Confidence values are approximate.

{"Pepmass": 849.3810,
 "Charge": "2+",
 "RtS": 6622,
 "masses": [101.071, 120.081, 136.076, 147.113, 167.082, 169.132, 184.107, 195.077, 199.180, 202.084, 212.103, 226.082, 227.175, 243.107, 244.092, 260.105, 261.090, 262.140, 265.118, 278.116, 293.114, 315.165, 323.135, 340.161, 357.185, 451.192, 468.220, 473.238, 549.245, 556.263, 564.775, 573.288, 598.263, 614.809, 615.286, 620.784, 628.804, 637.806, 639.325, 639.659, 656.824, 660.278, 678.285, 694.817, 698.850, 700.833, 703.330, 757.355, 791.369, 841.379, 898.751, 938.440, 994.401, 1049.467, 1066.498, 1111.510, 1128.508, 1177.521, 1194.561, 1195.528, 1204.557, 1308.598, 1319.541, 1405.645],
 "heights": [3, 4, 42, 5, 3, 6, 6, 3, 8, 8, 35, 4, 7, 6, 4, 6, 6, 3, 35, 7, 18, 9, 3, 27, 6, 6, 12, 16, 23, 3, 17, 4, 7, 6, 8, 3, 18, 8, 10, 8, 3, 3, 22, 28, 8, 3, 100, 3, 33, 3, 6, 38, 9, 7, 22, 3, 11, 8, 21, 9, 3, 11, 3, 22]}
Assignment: YEPNQQFLERDQM
Assignment confidence: secure, 99%
Not ruled out: none found
Mods: none; Chemical formula: C73H108N20O25S; Theoretical neutral mass: 1696.7515 Da; Precursor mass error: -2.4 ppm; Organism: Homo sapiens; Neutral mass: 1696.747 Da; Order taken from the database: Y1-E2, R10-D11, Q12-M13
Fragment matches: 101.071 -> immonium Q; 120.081 -> immonium F; 136.076 -> immonium Y; 184.107 -> internal PN-CO; 212.103 -> internal PN; 243.107 -> internal NQ; 244.092 -> internal DQ; 260.105 -> y2-H2O; 261.090 -> y2-NH3; 265.118 -> a2; 278.116 -> y2; 293.114 -> b2; 340.161 -> internal PNQ; 468.220 -> internal PNQQ; 549.245 -> y4; 615.286 -> internal PNQQF; 660.278 -> y5-H2O; 678.285 -> y5; 694.817 -> y11-NH3++; 703.330 -> y11++; 791.369 -> y6; 938.440 -> y7; 1049.467 -> y8-NH3; 1066.498 -> y8; 1177.521 -> y9-NH3; 1194.561 -> y9; 1308.598 -> y10; 1405.645 -> y11

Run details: In terms of species, the sample is from Homo sapiens. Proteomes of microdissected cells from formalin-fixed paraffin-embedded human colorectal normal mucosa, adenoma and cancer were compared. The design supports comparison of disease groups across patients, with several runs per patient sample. Experimental condition: material: colorectal tissue, microdissected cells (FFPE); clinical group: cancer. Fragmentation was done with HCD.